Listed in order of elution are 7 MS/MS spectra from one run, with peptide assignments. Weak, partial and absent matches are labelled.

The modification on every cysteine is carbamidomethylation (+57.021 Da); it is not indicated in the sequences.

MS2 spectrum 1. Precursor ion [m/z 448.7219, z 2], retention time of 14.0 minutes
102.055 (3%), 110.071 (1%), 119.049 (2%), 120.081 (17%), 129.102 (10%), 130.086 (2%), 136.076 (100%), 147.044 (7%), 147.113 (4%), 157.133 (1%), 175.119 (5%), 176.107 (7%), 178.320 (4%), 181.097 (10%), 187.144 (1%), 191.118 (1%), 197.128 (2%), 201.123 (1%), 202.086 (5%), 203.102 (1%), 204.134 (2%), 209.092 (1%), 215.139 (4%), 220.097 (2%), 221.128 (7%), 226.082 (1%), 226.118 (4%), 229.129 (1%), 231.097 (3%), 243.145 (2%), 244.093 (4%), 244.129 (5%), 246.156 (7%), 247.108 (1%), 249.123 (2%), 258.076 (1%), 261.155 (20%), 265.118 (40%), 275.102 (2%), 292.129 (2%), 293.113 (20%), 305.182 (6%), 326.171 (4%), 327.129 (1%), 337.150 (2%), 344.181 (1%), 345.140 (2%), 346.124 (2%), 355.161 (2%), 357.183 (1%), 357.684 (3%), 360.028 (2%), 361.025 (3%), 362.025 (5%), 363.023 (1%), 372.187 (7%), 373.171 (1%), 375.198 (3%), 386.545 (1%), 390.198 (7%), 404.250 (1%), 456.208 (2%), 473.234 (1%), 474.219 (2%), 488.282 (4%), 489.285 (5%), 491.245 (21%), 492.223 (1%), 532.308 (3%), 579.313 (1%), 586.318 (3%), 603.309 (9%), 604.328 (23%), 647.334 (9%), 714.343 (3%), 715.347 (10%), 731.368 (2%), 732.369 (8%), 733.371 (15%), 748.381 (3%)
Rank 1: YEITENK (99%)
Calculated monoisotopic mass: 895.4287 Da; Mass error: +0.6 ppm; Intensity explained: 63%; Cleavages seen: 6 of 6; Residues whose order the peaks leave open: none
Explained peaks: 102.055 is immonium E; 129.102 is y(1)-H2O; 130.086 is y(1)-NH3; 136.076 is immonium Y; 147.113 is y(1); 187.144 is internal IT-CO; 197.128 is internal IT-H2O; 203.102 is internal TE-CO; 215.139 is internal IT; 226.082 is internal EN-H2O; 231.097 is internal TE; 243.145 is y(2)-H2O; 244.093 is internal EN; 244.129 is y(2)-NH3; 261.155 is y(2); 265.118 is a(2); 275.102 is b(2)-H2O; 293.113 is b(2); 326.171 is internal EIT-H2O; 327.129 is internal TEN-H2O; 344.181 is internal EIT; 345.140 is internal TEN; 372.187 is y(3)-H2O; 373.171 is y(3)-NH3; 390.198 is y(3); 473.234 is y(4)-H2O; 474.219 is y(4)-NH3; 491.245 is y(4); 586.318 is y(5)-H2O; 604.328 is y(5); 733.371 is y(6)
Probable second peptide in the scan: YQDIEAR (2+, m/z 447.72): 175.119 is y(1); 246.156 is y(2); 292.129 is b(2); 375.198 is y(3); 488.282 is y(4); 603.309 is y(5); 731.368 is y(6)

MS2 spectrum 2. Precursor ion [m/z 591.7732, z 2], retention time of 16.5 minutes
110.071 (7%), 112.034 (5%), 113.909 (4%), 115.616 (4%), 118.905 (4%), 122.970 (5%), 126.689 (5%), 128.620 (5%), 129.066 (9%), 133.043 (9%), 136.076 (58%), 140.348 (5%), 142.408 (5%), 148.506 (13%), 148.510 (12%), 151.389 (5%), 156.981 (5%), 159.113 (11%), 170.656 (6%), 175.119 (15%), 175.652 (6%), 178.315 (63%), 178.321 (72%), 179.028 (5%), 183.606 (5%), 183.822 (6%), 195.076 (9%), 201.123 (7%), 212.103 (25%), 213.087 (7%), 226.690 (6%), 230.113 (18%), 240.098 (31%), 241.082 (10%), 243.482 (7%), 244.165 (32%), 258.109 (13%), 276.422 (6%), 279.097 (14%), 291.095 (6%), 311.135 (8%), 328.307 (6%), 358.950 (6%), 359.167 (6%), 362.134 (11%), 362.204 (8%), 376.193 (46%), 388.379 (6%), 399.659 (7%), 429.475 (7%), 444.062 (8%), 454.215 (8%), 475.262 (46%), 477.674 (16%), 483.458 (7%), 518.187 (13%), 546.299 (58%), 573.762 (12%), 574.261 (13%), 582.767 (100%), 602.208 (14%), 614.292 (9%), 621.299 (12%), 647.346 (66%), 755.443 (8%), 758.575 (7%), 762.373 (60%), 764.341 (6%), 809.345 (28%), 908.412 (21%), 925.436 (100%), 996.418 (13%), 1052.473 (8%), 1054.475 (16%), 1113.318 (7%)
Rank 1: QEYDTAVSNR (99%)
Calculated monoisotopic mass: 1181.5313 Da; Mass error: +0.5 ppm; Intensity explained: 53%; Cleavages seen: 8 of 9; Residues whose order the peaks leave open: S8-N9
Explained peaks: 136.076 is immonium Y; 175.119 is y(1); 230.113 is a(2); 240.098 is b(2)-H2O; 241.082 is b(2)-NH3; 258.109 is b(2); 279.097 is internal YD; 359.167 is y(3)-NH3; 376.193 is y(3); 454.215 is y(8)-H2O^2; 475.262 is y(4); 518.187 is b(4)-H2O; 546.299 is y(5); 582.767 is parent-H2O^2; 647.346 is y(6); 762.373 is y(7); 908.412 is y(8)-NH3; 925.436 is y(8); 1054.475 is y(9)

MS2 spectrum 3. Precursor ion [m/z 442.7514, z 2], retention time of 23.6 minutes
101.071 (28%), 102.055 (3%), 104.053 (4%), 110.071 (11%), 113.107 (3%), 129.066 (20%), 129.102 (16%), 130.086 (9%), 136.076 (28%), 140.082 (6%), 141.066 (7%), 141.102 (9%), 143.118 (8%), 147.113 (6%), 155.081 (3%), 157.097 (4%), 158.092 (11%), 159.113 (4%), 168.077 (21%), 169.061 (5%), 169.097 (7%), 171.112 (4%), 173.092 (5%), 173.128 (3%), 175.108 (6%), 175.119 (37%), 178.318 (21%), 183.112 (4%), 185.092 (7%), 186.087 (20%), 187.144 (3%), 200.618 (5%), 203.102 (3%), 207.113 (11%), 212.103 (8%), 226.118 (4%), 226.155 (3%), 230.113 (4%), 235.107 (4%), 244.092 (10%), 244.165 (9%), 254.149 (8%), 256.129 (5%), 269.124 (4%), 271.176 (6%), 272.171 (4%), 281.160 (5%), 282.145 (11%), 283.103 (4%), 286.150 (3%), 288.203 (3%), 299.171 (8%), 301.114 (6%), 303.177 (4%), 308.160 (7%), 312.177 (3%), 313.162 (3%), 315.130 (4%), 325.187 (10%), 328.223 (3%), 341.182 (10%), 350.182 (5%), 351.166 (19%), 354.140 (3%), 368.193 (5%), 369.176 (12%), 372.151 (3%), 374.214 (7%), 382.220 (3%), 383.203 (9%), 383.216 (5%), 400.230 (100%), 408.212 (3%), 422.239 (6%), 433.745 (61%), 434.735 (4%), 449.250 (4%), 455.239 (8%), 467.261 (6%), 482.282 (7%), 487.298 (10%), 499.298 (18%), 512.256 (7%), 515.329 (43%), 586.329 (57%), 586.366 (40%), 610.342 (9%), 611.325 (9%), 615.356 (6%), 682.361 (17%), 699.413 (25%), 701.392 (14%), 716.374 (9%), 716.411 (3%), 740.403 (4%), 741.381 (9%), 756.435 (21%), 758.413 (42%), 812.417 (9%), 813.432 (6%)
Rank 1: QGISVPQR (50%) or QGLSVPQR (50%)
The sequence fits with Ile and with Leu.
Explained peaks under the best match: 101.071 is a(1); 143.118 is internal GI-CO; 158.092 is a(2); 168.077 is b(2)-H2O; 169.061 is b(2)-NH3; 171.112 is internal GI; 175.119 is y(1); 186.087 is b(2); 226.118 is internal PQ; 271.176 is a(3); 281.160 is b(3)-H2O; 282.145 is b(3)-NH3; 286.150 is y(2)-NH3; 299.171 is b(3); 303.177 is y(2); 325.187 is internal VPQ; 368.193 is b(4)-H2O; 369.176 is b(4)-NH3; 382.220 is y(3)-H2O; 383.203 is y(3)-NH3; 400.230 is y(3); 433.745 is parent-H2O^2; 467.261 is b(5)-H2O; 499.298 is y(4); 586.329 is y(5); 699.413 is y(6); 756.435 is y(7)
Probable second peptide in the scan: GAGDAAGVLR (2+, m/z 443.74): 129.066 is b(2); 288.203 is y(2); 301.114 is b(4); 372.151 is b(5); 515.329 is y(5); 586.366 is y(6); 701.392 is y(7); 758.413 is y(8)

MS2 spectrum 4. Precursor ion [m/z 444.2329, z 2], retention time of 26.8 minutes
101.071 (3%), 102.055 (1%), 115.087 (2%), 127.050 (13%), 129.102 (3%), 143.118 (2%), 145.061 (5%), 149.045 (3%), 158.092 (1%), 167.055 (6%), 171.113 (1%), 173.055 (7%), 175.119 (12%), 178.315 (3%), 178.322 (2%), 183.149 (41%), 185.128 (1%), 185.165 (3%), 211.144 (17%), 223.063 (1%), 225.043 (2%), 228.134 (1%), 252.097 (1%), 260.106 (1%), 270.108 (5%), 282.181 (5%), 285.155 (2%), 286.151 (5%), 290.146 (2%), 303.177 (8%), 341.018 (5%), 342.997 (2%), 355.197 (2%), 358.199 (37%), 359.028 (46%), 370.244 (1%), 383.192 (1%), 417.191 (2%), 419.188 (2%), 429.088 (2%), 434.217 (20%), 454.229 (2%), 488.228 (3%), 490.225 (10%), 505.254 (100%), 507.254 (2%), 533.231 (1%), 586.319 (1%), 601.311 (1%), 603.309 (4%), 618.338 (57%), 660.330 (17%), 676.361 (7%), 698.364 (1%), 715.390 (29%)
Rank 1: GGLGLAEDR (90%)
Calculated monoisotopic mass: 886.4508 Da; Mass error: +0.5 ppm; Intensity explained: 10%; Cleavages seen: 6 of 8; Residues whose order the peaks leave open: G1-L3
Explained peaks: 102.055 is immonium E; 158.092 is y(1)-NH3; 175.119 is y(1); 228.134 is b(3); 285.155 is b(4); 290.146 is y(2); 419.188 is y(3); 490.225 is y(4); 603.309 is y(5); 660.330 is y(6)
Probable second peptide in the scan: GDPLAMQR (2+, m/z 444.22): 173.055 is b(2); 270.108 is b(3); 303.177 is y(2); 383.192 is b(4); 434.217 is y(3); 454.229 is b(5); 505.254 is y(4); 618.338 is y(5); 715.390 is y(6)

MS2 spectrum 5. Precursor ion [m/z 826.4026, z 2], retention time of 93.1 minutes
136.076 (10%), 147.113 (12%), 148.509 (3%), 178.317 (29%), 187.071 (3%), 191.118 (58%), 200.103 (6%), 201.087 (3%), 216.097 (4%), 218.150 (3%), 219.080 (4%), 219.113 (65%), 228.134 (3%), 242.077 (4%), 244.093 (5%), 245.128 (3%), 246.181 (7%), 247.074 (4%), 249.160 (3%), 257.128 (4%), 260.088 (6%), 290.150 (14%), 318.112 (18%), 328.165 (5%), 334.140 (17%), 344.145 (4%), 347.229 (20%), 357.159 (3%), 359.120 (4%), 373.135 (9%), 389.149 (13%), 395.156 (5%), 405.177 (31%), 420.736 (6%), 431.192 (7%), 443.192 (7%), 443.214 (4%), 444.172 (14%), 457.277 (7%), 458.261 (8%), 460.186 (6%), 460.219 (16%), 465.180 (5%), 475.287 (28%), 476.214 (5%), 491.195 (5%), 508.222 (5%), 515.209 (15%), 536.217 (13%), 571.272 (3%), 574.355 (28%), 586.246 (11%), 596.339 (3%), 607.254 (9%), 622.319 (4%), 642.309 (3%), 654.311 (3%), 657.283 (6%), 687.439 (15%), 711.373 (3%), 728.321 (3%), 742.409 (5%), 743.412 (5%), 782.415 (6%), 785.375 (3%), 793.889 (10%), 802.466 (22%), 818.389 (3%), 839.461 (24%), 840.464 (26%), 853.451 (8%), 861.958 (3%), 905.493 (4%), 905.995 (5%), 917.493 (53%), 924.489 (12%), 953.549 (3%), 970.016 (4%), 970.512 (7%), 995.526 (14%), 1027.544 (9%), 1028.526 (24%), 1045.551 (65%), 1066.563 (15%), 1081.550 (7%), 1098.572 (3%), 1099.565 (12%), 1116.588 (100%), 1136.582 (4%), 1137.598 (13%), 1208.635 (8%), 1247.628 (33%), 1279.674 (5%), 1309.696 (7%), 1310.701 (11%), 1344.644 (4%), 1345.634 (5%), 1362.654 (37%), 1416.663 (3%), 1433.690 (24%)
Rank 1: AFADMAQDDIVQTVK (99%)
Calculated monoisotopic mass: 1650.7923 Da; Mass error: -1.0 ppm; Intensity explained: 66%; Cleavages seen: 13 of 14; Residues whose order the peaks leave open: A1-F2
Explained peaks: 147.113 is y(1); 187.071 is internal AD; 191.118 is a(2); 200.103 is internal AQ; 216.097 is internal QD-CO; 219.080 is internal DM-CO; 219.113 is b(2); 228.134 is internal VQ; 244.093 is internal QD; 246.181 is y(2); 247.074 is internal DM; 290.150 is b(3); 318.112 is internal ADM; 334.140 is internal FAD; 344.145 is internal DDI; 347.229 is y(3); 359.120 is internal QDD; 389.149 is internal ADMA; 405.177 is b(4); 443.214 is internal DDIV; 457.277 is y(4)-H2O; 458.261 is y(4)-NH3; 465.180 is internal FADM; 475.287 is y(4); 508.222 is a(5); 536.217 is b(5); 574.355 is y(5); 607.254 is b(6); 687.439 is y(6); 802.466 is y(7); 917.493 is y(8); 1027.544 is y(9)-H2O; 1028.526 is y(9)-NH3; 1045.551 is y(9); 1098.572 is y(10)-H2O; 1099.565 is y(10)-NH3; 1116.588 is y(10); 1247.628 is y(11); 1344.644 is y(12)-H2O; 1345.634 is y(12)-NH3; 1362.654 is y(12); 1416.663 is y(13)-NH3; 1433.690 is y(13)

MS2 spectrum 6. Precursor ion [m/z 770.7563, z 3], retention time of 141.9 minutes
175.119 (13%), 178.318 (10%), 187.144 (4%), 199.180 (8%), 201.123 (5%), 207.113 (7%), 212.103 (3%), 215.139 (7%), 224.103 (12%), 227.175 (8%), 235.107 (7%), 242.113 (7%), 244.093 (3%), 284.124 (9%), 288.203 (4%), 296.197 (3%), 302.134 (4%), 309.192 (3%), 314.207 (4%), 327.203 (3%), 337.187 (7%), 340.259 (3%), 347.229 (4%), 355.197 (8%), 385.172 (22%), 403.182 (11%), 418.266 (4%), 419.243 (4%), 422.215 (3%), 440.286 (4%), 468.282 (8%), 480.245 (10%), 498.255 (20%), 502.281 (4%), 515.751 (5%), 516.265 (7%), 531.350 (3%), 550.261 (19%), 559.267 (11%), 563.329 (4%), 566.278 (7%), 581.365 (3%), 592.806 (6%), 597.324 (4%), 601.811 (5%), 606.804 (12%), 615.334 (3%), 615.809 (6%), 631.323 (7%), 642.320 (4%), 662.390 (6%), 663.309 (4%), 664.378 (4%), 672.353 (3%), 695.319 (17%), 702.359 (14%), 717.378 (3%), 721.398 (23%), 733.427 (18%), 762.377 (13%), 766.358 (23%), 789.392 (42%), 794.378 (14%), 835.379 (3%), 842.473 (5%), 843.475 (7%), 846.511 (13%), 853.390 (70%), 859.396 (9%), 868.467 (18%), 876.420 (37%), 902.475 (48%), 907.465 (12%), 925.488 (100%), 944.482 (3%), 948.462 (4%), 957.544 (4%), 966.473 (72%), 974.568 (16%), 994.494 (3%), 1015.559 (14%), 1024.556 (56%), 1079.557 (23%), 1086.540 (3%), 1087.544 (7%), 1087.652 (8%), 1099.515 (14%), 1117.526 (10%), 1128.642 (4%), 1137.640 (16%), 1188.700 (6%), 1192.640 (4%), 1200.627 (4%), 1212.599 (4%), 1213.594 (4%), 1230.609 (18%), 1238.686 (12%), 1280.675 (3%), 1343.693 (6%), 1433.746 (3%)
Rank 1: GQHVSEGVLSQTLQIAMLASLK (90%)
Calculated monoisotopic mass: 2309.2413 Da; Mass error: +2.5 ppm; Intensity explained: 10%; Cleavages seen: 13 of 21; Residues whose order the peaks leave open: G1-V4, S5-V8, S20-K22
Explained peaks: 201.123 is y(4)-NH3^2; 347.229 is y(3); 418.266 is y(4); 422.215 is b(4); 531.350 is y(5); 662.390 is y(6); 733.427 is y(7); 794.378 is b(8); 846.511 is y(8); 907.465 is b(9); 957.544 is y(9)-NH3; 974.568 is y(9); 994.494 is b(10); 1087.652 is y(10); 1188.700 is y(11)
Probable second peptide in the scan: DSVTLVGFGTFLQR (2+, m/z 770.41): 175.119 is y(1); 302.134 is b(3); 403.182 is b(4); 516.265 is b(5); 563.329 is y(4); 615.334 is b(6); 664.378 is y(5); 672.353 is b(7); 721.398 is y(6); 868.467 is y(7); 925.488 is y(8); 1024.556 is y(9); 1137.640 is y(10); 1238.686 is y(11)

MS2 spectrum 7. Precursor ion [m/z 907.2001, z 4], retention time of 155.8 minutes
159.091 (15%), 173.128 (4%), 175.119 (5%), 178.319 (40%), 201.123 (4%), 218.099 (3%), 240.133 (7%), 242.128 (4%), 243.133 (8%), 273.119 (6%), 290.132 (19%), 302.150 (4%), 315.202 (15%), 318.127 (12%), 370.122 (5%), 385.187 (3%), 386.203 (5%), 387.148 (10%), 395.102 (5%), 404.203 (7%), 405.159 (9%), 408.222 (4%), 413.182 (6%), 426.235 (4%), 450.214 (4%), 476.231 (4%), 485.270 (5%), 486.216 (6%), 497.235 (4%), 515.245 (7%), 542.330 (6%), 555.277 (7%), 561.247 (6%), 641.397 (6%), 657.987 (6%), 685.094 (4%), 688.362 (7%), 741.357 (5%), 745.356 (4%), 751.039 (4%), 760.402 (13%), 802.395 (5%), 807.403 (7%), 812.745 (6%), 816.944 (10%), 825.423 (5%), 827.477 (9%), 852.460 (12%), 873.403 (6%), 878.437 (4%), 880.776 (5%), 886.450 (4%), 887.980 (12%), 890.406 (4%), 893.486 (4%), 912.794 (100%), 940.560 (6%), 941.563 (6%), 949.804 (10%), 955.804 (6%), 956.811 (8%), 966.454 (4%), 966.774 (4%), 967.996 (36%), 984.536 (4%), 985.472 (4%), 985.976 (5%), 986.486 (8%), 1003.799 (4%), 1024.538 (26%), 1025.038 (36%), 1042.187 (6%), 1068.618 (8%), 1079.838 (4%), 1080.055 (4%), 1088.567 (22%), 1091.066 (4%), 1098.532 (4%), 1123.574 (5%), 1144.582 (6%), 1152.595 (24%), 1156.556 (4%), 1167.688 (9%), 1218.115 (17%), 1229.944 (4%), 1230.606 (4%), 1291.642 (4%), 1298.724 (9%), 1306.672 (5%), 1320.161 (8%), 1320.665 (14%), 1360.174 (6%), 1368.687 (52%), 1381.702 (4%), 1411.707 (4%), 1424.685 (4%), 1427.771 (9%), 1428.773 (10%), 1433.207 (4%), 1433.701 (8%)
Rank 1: WMSVGSLEPGFMQQLCAALGRPELAAHSVTPER (99%)
Calculated monoisotopic mass: 3624.7640 Da; Mass error: +2.0 ppm; Intensity explained: 59%; Cleavages seen: 20 of 32; Residues whose order the peaks leave open: W1-M2, V4-G5, S6-L7, G20-R21, P22-A26, S28-E32
Explained peaks: 159.091 is immonium W; 173.128 is internal SL-CO; 175.119 is y(1); 201.123 is internal SL; 243.133 is internal LE; 290.132 is a(2); 302.150 is internal PGF; 318.127 is b(2); 387.148 is b(3)-H2O; 405.159 is b(3); 486.216 is b(4)-H2O; 561.247 is b(5); 688.362 is y(6); 760.402 is y(14)^2; 807.403 is y(7)-H2O; 816.944 is y(15)^2; 825.423 is y(7); 852.460 is y(16)^2; 887.980 is y(17)^2; 890.406 is b(8); 912.794 is y(25)^3; 955.804 is y(26)^3; 967.996 is y(18)^2; 1024.538 is y(19)^2; 1025.038 is y(19)^2 13C; 1080.055 is y(20)-NH3^2; 1088.567 is y(20)^2; 1152.595 is y(21)^2; 1218.115 is y(22)^2; 1291.642 is y(23)^2; 1306.672 is y(12); 1320.161 is y(24)^2; 1320.665 is y(24)^2 13C; 1360.174 is y(25)-NH3^2; 1368.687 is y(25)^2; 1424.685 is y(26)-NH3^2; 1433.207 is y(26)^2; 1433.701 is y(26)^2 13C

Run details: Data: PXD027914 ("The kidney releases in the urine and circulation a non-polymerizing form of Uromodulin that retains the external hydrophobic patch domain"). The sample: organism: Homo sapiens; method: Orbitrap Fusion Lumos, trypsin digest, EThcD. Protein digestion was performed with trypsin. Fragmentation: HCD.